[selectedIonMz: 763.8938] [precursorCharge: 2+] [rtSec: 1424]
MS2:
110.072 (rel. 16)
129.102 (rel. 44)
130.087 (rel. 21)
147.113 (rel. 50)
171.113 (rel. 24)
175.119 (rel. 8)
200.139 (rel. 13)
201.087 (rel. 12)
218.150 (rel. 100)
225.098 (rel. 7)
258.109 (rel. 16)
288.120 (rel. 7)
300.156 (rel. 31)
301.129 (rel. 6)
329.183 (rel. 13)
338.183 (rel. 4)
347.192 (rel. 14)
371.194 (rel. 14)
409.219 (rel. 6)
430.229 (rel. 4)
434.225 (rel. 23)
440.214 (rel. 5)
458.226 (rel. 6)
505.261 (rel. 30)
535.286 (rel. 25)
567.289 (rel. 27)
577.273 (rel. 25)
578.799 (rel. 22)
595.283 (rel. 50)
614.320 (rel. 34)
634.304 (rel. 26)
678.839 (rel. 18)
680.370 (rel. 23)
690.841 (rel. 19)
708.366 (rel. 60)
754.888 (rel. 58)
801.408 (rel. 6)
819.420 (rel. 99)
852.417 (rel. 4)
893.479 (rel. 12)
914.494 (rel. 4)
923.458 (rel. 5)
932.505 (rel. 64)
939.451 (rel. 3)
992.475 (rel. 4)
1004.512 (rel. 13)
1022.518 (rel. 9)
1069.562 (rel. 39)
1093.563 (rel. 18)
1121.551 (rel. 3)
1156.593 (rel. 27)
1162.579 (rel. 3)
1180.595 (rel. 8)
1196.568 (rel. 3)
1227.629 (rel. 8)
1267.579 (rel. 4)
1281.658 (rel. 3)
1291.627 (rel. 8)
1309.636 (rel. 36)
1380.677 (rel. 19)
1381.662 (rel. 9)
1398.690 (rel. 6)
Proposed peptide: LGEASHLGKEASEAK
Estimated probability: 99%
Mods: none; Theoretical neutral mass: 1525.7736 Da; Precursor error: -0.4 ppm; Measured neutral mass: 1525.773 Da; Order not fixed by the main ion series: L1-G2, G8-K9
Ions assigned: 110.07 -> imm. H, 129.10 -> y1-H2O, 130.09 -> y1-NH3, 147.11 -> y1, 171.11 -> b2, 200.14 -> y2-H2O, 201.09 -> int. EA, 218.15 -> y2, 225.10 -> int. SH, 258.11 -> int. GEA, 288.12 -> int. EAS, 300.16 -> b3, 329.18 -> y3-H2O, 338.18 -> int. SHL, 347.19 -> y3, 371.19 -> b4, 409.22 -> int. ASHL, 430.23 -> a5, 434.23 -> y4, 440.21 -> b5-H2O, 458.23 -> b5, 505.26 -> y5, 535.29 -> y10^2+, 567.29 -> a6, 577.27 -> b6-H2O, 578.80 -> y11^2+, 595.28 -> b6, 614.32 -> y12^2+, 634.30 -> y6, 678.84 -> y13^2+, 680.37 -> a7, 690.84 -> b14^2+, 708.37 -> b7, 754.89 -> precursor-H2O^2+, 801.41 -> y8-H2O, 819.42 -> y8, 893.48 -> b9, 914.49 -> y9-H2O, 932.51 -> y9, 1004.51 -> b10-H2O, 1022.52 -> b10, 1069.56 -> y10, 1093.56 -> b11, 1156.59 -> y11, 1162.58 -> b12-H2O, 1180.60 -> b12, 1227.63 -> y12, 1291.63 -> b13-H2O, 1309.64 -> b13, 1380.68 -> b14

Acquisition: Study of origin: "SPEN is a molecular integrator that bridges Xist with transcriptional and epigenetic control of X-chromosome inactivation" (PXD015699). Sample: Mus musculus. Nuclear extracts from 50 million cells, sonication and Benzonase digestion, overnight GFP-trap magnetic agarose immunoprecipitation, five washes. Sample conditions: material: nuclear extract; extract: GFP-trap immunoprecipitate. The enzyme used for digestion was trypsin. Fragmentation by HCD; spectra measured on Q Exactive HF-X.